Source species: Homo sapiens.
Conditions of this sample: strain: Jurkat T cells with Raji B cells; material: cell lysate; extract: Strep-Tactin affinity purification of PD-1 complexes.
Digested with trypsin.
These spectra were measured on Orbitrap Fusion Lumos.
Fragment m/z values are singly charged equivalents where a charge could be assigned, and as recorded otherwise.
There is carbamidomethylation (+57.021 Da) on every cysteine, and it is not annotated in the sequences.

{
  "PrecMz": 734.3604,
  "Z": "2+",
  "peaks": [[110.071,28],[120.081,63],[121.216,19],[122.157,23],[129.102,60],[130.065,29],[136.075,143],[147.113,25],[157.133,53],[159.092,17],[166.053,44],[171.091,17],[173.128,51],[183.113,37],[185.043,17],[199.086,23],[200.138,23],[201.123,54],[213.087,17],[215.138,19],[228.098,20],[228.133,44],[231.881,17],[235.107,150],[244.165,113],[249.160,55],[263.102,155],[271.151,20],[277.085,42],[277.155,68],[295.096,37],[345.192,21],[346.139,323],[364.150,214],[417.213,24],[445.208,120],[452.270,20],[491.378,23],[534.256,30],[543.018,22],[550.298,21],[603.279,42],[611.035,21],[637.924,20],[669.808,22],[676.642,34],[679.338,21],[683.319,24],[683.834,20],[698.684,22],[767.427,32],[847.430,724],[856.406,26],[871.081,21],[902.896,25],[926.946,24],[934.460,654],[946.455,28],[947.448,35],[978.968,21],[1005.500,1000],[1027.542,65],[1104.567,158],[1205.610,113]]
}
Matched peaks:
550.30 → y4
679.34 → y5
847.43 → y7
934.46 → y8
1005.50 → y9
1104.57 → y10
1205.61 → y11
263.10 → b2
364.15 → b3
534.26 → b5
346.14 → b3-18
445.21 → b4-18
603.28 → b6-18
235.11 → a2
173.13 → int. TV-28
183.11 → int. TV-18
201.12 → int. TV
120.08 → immonium F
Best match: DFTVASPAEFVT[Formyl]R, 0.85
Mods: formylation on T12; Molecular formula: C66H98N16O22; Calculated monoisotopic mass: 1466.7042 Da; Bonds covered: 7 of 12; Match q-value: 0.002; Measured neutral mass: 1466.706 Da; Order taken from the database: D1-F2, P7-A8, F10-R13